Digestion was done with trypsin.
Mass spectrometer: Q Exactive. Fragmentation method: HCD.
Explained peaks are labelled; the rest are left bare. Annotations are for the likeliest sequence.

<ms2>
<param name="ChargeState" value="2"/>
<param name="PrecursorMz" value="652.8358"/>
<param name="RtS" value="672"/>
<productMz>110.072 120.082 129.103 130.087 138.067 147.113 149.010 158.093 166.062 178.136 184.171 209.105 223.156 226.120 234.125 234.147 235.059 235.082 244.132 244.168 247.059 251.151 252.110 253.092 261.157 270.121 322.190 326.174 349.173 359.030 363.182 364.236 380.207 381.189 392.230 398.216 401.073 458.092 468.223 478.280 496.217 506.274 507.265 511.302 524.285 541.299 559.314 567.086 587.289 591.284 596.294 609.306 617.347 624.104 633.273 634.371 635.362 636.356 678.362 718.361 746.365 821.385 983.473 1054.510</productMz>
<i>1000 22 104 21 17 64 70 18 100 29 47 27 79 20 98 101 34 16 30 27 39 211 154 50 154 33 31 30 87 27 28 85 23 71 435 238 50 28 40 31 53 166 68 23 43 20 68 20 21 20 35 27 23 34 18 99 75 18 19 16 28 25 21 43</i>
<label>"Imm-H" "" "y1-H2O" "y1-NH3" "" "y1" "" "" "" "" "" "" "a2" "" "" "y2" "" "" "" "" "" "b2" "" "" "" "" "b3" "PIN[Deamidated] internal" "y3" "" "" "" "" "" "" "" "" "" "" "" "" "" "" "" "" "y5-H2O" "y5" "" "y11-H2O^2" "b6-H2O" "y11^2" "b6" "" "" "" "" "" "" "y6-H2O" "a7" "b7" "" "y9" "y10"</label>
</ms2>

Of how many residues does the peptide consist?
12 residues in total.

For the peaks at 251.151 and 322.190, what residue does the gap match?
Difference 71.039, in line with alanine (A) (residue mass 71.037).

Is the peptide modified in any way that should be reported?
Yes - deamidation on N10.

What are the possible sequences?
{"LHADTAHPIN[Deamidated]SK": "98%"}

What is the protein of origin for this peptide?
Putative septation protein SpoVG (spoVG, Q1PZC8, Kuenenia stuttgartiensis), residues 94 to 105.